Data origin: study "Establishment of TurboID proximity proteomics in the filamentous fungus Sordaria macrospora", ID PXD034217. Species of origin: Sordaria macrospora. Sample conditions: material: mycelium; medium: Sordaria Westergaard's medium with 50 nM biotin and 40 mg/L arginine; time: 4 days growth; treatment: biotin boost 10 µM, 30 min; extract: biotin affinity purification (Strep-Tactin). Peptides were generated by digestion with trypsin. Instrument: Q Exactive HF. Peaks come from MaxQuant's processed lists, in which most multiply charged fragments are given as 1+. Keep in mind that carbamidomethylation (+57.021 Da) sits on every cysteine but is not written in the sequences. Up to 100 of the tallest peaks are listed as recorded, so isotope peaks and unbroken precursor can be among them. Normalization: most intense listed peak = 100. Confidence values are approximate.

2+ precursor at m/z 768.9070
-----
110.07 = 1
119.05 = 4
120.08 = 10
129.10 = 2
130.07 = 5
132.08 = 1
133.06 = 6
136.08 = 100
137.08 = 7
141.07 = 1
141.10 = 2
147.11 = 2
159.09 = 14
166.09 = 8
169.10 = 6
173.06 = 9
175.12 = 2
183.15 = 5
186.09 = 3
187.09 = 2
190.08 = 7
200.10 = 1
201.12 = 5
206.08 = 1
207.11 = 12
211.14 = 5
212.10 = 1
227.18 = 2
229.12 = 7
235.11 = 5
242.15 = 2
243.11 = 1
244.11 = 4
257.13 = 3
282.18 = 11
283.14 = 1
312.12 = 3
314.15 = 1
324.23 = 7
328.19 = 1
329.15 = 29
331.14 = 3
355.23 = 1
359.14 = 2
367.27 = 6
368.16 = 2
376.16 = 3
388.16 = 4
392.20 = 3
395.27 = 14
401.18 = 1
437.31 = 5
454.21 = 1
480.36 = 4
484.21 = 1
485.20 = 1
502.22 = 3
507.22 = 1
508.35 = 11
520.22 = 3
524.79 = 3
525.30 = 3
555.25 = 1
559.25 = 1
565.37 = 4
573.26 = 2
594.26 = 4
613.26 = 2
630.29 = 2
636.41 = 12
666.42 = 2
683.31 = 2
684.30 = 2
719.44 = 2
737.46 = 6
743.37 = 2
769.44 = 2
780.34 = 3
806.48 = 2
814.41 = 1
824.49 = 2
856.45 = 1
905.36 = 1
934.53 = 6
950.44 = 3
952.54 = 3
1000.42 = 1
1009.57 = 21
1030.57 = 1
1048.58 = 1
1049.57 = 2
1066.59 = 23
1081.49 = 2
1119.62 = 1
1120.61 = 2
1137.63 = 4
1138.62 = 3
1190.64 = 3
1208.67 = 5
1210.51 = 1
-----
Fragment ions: 166.09: y1+ +F, 329.15: y2+ +Y, 169.10: b2+ +AP, 282.18: b3+ +I, 395.27: b4+ +I, 508.35: b5+ +L, 636.41: b6+ +Q, 737.46: b7+ +T, 824.49: b8+ +S, 952.54: b9+ +Q, 1009.57: b10+ +G, 1066.59: b11+ +G, 1137.63: b12+ +A, 1208.67: b13+ +A, 719.44: b7-H2O+, 806.48: b8-H2O+, 934.53: b9-H2O+, 1048.58: b11-H2O+, 1049.57: b11-NH3+, 1119.62: b12-H2O+, 1120.61: b12-NH3+, 1190.64: b13-H2O+, 141.10: a2+, 367.27: a4+, 480.36: a5+, 183.15: int PI-CO, 186.09: int QG, 200.10: int GAA, 207.11: int AY-CO, 211.14: int PI, 227.18: int II, 235.11: int AY, 242.15: int LQ, 243.11: int QGG, 257.13: int GGAA, 314.15: int QGGA, 324.23: int PII, 355.23: int ILQ, 437.31: int PIIL, 565.37: int PIILQ, 666.42: int PIILQT, 120.08: immonium F, 136.08: immonium Y, 137.08: immonium Y isotope
Sequence: APIILQTSQGGAAYF (confidence 99%)
Modifications: none
Elemental formula: C71H109N17O21
Explained intensity: 70%
Cleavages seen: 13 of 14
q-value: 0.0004
Organism: Sordaria macrospora
Peptide ends: one end was not made by the enzyme